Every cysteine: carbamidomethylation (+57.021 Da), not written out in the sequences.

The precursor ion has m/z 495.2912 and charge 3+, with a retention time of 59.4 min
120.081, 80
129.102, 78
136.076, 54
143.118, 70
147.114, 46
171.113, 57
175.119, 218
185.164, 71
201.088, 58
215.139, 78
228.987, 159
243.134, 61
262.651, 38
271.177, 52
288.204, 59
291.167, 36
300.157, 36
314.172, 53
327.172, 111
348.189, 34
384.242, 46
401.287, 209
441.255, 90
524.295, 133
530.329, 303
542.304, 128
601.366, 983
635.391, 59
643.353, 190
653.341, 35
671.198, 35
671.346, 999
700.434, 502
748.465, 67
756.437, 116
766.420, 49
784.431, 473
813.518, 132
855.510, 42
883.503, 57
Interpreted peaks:
y_1	175.119
y_2	288.204
y_3	401.287
y_4	530.329
y_5	601.366
y_6	700.434
y_7	813.518
b_5	441.255
b_6	542.304
b_7	671.346
b_8	784.431
b_9	883.503
y_2-NH3	271.177
b_6-H2O	524.295
b_6-H2O++	262.651
b_7-H2O	653.341
b_7-H2O++	327.172
b_8-H2O	766.420
a_7	643.353
a_8	756.437
int GI-CO	143.118
int GI	171.113
int AE	201.088
int EL-CO	215.139
int EL	243.134
int VAE	300.157
int AEL	314.172
Rank 1: RGGIGTELVAELIR
Certainty: confident
Other contenders: none in contention
Monoisotopic mass: 1482.8518 Da
Intensity explained: 87%
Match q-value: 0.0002
Residues the ladder does not order: R1-G5

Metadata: The sample: organism: Metallosphaera javensis; material: whole cells; treatment: none (host monoculture). Proteins were cut into peptides with trypsin. Spectra from Orbitrap Exploris 480, fragmentation method HCD.